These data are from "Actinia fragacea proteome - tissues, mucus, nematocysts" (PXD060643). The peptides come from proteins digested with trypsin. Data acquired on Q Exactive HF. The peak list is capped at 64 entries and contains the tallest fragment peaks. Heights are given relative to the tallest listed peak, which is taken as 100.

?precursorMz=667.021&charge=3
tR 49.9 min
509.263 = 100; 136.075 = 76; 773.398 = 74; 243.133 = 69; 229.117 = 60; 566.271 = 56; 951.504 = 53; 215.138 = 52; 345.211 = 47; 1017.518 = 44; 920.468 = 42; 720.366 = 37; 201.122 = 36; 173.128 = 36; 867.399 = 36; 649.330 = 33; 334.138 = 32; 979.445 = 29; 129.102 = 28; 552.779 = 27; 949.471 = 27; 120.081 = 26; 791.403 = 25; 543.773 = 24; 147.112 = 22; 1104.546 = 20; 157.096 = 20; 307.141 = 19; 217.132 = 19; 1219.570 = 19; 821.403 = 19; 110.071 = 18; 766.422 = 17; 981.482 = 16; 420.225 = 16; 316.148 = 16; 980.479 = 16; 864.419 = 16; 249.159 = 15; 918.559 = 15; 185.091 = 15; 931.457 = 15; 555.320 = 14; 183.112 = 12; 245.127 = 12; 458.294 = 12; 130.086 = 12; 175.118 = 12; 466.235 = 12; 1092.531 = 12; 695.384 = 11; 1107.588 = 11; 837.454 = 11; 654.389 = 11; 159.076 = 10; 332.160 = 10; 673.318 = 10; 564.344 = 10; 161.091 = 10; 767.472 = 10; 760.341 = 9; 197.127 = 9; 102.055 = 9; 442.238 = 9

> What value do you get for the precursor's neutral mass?
A neutral mass of 1998.041 Da follows from (m/z − 1.00728) × 3.

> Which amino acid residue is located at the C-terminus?
Lysine (K)

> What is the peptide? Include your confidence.
SILIHMAAGGVGTAATQLC(cam)K
How sure: 0.99

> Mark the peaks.
110.071: immonium H
129.102: y1-18
130.086: y1-17
147.112: y1
173.128: a2
183.112: b2-18
201.122: b2
307.141: y2
420.225: y3
466.235: y9-18^2
564.344: b5
649.330: y5
695.384: b6
720.366: y6
766.422: b7
773.398: y7-18
791.403: y7
837.454: b8
931.457: y9-18
949.471: y9
951.504: b10
1107.588: b12

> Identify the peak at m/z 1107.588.
The ion observed at m/z 1107.588 is b12. It represents the first 12 residues (SILIHMAAGGVG), charge 1+.